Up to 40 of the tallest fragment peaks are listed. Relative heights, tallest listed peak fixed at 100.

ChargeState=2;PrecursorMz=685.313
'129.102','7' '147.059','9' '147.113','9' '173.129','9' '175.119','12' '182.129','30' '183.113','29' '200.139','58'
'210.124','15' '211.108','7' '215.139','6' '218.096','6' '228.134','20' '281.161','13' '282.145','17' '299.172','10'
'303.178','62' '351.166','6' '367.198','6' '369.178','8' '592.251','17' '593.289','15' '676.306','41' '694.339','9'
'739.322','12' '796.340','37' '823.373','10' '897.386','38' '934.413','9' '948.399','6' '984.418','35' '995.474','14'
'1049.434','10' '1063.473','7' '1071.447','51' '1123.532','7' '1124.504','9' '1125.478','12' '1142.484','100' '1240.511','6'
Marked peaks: 1142.484 (y10), 303.178 (y2), 200.139 (a2), 1071.447 (y9), 676.306 (precursor-H2O++), 897.386 (y7), 796.340 (y6), 984.418 (y8), 228.134 (b2), 592.251 (y4), 282.145 (b3-NH3), 210.124 (b2-H2O), 281.161 (b3-H2O), 175.119 (y1), 739.322 (y5), 299.172 (b3), 1049.434 (b10-H2O), 934.413 (b9-H2O), 369.178 (b4-NH3), 211.108 (b2-NH3)
Sequence: QVASSTGFC[Propionamide]DQR
Probability: 75%
Runners-up: anything else, 25%
Measured neutral mass: 1368.611 Da

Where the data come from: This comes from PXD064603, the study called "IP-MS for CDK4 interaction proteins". The sample derives from Homo sapiens. Flag immunoprecipitation-mass spectrometry was used to find proteins that interact with CDK4, seeking deubiquitinases that control CDK4 stability. HEK-293T cells were transfected with Flag-tagged CDK4 or an empty Flag vector and the anti-Flag pull-downs were compared. Sample details: strain: HEK-293T; material: cells; genotype: Flag empty vector; treatment: anti-Flag immunoprecipitation; time: 48 h after transfection; extract: Flag M2-agarose pull-down, SDS-PAGE. Proteins were digested with trypsin. Tandem mass spectra were obtained on Orbitrap Fusion Lumos by means of HCD fragmentation.